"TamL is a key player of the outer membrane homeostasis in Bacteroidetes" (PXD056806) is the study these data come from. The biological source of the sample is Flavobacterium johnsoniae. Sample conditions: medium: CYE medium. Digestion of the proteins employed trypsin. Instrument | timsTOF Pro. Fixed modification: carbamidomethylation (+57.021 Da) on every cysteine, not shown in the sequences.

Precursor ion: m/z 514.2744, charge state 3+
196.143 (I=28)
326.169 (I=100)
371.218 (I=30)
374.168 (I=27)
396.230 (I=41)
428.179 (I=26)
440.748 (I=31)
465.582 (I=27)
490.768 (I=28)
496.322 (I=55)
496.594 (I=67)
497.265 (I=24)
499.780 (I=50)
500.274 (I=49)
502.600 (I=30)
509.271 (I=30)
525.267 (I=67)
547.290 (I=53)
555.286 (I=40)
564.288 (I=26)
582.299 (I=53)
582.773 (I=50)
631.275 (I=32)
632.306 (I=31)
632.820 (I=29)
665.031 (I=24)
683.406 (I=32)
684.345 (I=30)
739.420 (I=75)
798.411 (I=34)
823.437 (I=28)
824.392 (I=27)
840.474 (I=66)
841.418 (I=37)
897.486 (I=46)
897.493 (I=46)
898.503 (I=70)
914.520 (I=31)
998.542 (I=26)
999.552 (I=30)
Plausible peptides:
1) QLTAETGTGWHVIK, 0.90
Molecular formula: C69H109N19O21 | Mass error: -2.1 ppm | Share of listed intensity explained: 49% | Bond coverage: 6 of 13 | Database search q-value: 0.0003 | Protein match: Succinate--CoA ligase [ADP-forming] subunit beta (sucC, A5FHX8) | Position in protein: 37-50 | Taxon: Flavobacterium johnsoniae | Observed mass: 1539.801 Da | Order not fixed by the main ion series: Q1-A4, G9-W10, H11-K14
Annotation: 326.169 is b3-NH3 | 739.420 is y6 | 525.267 is b5-H2O | 840.474 is y7 | 496.322 is y4 | 499.780 is y9 2+ | 582.773 is b11-H2O 2+ | 897.493 is y8 | 396.230 is b4-H2O | 555.286 is y10-H2O 2+ | 841.418 is b9-H2O | 632.306 is b12-H2O 2+ | 999.552 is y9 iso1 | 490.768 is y9-H2O 2+ | 823.437 is y7-NH3 | 564.288 is y10 2+ | 998.542 is y9